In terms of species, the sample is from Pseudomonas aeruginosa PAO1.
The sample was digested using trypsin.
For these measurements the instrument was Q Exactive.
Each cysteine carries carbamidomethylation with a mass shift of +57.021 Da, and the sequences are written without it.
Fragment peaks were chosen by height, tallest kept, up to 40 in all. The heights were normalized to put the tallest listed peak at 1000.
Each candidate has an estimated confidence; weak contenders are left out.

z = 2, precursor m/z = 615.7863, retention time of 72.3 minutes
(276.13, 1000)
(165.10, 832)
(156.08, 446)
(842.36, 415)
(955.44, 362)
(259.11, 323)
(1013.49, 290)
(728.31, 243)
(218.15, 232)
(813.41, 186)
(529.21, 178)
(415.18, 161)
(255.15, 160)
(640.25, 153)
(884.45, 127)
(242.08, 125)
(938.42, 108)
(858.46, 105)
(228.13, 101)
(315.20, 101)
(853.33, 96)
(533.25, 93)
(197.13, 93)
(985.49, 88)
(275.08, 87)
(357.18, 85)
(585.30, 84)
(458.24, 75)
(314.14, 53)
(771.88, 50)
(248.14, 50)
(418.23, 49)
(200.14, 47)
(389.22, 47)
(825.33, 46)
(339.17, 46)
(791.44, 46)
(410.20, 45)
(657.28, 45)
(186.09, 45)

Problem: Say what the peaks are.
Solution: [(156.08, "y1 +H"), (255.15, "y2 +V"), (415.18, "y3 +C"), (529.21, "y4 +N"), (657.28, "y5 +Q"), (728.31, "y6 +A"), (842.36, "y7 +N"), (955.44, "y8 +I"), (276.13, "b2 +FQ"), (389.22, "b3 +I"), (640.25, "y5-NH3"), (825.33, "y7-NH3"), (938.42, "y8-NH3"), (259.11, "b2-NH3"), (248.14, "a2"), (200.14, "internal IN-CO"), (228.13, "internal IN"), (275.08, "internal NC"), (314.14, "internal NAQ")]

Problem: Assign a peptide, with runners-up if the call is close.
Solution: FQINAQNCVH
Certainty: high, 99%

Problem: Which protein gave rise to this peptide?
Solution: Electron transfer flavoprotein-ubiquinone oxidoreductase (PA2953, Q9HZP5), residues 513 to 522.

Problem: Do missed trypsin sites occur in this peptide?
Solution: Missed cleavages: none.

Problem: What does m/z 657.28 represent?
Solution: The peak at m/z 657.28 is assigned to y5, which represents the last 5 residues (QNCVH), charge 1+.